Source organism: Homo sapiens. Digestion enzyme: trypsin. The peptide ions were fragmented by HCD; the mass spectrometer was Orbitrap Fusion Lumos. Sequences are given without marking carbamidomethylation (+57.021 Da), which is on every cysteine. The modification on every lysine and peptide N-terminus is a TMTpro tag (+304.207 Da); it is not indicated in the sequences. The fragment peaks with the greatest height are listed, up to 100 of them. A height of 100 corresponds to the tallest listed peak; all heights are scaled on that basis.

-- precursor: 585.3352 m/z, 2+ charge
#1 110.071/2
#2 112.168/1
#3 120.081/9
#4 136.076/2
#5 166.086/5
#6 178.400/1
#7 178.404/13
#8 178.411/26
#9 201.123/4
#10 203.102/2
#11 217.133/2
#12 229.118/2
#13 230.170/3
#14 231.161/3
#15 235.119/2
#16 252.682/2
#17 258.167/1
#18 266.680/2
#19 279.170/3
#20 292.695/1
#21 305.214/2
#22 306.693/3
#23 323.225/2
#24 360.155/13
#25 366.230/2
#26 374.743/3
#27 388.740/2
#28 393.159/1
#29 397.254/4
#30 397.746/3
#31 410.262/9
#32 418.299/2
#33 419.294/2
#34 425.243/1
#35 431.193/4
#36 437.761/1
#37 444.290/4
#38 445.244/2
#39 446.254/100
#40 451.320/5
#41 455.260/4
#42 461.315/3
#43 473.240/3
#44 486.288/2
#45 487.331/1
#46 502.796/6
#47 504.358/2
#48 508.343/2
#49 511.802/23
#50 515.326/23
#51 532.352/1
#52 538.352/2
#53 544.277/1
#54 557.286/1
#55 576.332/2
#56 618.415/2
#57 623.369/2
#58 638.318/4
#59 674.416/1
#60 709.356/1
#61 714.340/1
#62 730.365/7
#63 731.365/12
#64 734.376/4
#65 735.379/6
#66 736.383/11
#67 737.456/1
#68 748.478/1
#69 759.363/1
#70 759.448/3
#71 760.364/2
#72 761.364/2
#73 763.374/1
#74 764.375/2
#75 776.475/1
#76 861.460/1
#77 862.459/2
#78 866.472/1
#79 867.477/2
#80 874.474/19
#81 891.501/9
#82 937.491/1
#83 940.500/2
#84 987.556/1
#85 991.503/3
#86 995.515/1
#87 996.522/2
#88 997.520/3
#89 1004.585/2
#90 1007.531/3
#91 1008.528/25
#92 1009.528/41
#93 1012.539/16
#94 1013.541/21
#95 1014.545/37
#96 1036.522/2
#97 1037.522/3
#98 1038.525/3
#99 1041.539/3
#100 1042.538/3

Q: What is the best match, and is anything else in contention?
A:
- RAPFDLF, strong

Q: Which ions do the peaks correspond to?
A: b5^2 at 446.254; b2-NH3 at 515.326; b5-NH3 at 874.474; internal-PFD at 360.155; Imm-F at 120.081; b5 at 891.501; b6^2 at 502.796; y1 at 166.086; y5 at 638.318; internal-APFD at 431.193; b4-NH3 at 759.448; y2 at 279.170; b1 at 461.315; internal-PFDL at 473.240; tag ion at 305.214; b4^2 at 388.740; a2 at 504.358; precursor-H2O^2 at 576.332; b6 at 1004.585; y6 at 709.356; a4 at 748.478; b6-NH3 at 987.556; b2 at 532.352; b4 at 776.475

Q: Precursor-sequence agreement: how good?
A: Error in ppm: -0.6 (calculated m/z 585.3355).

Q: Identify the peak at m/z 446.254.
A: The signal at m/z 446.254 corresponds to b5^2, namely the first 5 residues (RAPFD), charge 2+.